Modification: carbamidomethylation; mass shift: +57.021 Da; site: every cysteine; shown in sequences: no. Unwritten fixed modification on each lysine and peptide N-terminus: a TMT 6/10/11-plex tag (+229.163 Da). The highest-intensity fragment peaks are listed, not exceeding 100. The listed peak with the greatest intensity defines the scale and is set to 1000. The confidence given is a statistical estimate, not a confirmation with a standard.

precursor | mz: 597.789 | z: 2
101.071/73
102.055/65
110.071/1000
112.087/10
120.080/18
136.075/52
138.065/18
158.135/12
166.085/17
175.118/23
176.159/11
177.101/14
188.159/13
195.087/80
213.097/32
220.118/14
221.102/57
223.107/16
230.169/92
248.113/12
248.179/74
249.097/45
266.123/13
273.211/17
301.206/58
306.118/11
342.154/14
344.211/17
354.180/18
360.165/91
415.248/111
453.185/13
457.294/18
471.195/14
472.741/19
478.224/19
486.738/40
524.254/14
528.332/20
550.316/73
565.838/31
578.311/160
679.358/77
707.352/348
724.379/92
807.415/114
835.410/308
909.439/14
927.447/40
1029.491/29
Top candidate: ANYEQHGF (99%)
Calculated mass: 1193.5668 Da; Explained intensity: 82%; Bond coverage: 7 of 7; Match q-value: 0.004; Protein: Aminopeptidase (NEMVEDRAFT_v1g102784, A7S394); Position in protein: 537-544; Observed mass: 1193.563 Da; Termini: one end was not made by the enzyme; Residues the ladder does not order: none
Labelled peaks:
m/z 101.071: Imm-Q
m/z 102.055: Imm-E
m/z 110.071: Imm-H
m/z 120.080: Imm-F
m/z 136.075: Imm-Y
m/z 166.085: y1
m/z 195.087: internal HG
m/z 223.107: y2
m/z 230.169: cleaved tag
m/z 266.123: internal QH
m/z 273.211: a1
m/z 301.206: b1
m/z 342.154: y3-H2O
m/z 360.165: y3
m/z 415.248: b2
m/z 471.195: y4-NH3
m/z 478.224: b6-NH3²⁺
m/z 486.738: b6²⁺
m/z 550.316: a3
m/z 578.311: b3
m/z 679.358: a4
m/z 707.352: b4
m/z 807.415: a5
m/z 835.410: b5
m/z 1029.491: b7

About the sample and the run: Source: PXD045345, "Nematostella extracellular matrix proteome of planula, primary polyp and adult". The sample under study is from Nematostella vectensis. Sample conditions: material: decellularized mesoglea (extracellular matrix). The proteins underwent trypsin digestion. The peptides were measured on Q Exactive.